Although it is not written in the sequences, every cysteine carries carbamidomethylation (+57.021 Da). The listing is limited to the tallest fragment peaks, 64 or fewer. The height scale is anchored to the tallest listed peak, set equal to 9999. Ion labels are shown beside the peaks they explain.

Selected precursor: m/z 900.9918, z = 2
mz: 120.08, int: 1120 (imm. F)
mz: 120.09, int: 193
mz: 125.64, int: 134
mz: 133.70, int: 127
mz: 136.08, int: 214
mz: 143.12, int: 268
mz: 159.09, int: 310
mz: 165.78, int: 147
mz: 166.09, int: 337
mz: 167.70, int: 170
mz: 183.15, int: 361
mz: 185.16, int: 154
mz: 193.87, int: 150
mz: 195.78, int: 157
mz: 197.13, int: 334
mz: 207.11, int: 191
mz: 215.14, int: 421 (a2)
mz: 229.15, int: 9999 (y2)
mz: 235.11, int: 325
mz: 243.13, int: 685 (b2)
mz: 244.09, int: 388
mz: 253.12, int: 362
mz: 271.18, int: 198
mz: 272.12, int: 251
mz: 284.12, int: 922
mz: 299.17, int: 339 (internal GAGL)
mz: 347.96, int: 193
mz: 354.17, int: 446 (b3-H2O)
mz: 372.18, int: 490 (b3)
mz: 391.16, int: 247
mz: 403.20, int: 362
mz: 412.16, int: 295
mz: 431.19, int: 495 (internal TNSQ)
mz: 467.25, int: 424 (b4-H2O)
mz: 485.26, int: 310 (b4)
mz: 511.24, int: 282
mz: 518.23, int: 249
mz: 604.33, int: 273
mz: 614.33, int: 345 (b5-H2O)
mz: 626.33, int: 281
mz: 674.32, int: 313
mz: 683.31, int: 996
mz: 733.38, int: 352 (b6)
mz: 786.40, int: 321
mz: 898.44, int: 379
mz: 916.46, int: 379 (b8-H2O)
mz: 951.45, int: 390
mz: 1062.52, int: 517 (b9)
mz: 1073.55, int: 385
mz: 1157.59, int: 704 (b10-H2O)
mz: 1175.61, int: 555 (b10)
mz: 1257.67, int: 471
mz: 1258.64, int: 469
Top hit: ELELFTNSQLVGAGLPL
Match probability: 0.90
PTMs: none; Calculated monoisotopic mass: 1799.9669 Da; Mass error: +1.2 ppm; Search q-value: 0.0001; Protein match: Threonine--tRNA ligase (thrS, P67584); Protein positions: 249-265; Precursor neutral mass: 1799.969 Da; Termini: one end was not made by the enzyme; Residues the ladder does not order: E1-L2, F5-T6, N7-Q9, V11-L15, P16-L17

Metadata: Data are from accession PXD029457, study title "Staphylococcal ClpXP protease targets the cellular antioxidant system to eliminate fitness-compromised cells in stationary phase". The origin of the sample is Staphylococcus aureus. Digestion protease: trypsin. What were the spectra measured on? Orbitrap Fusion Lumos.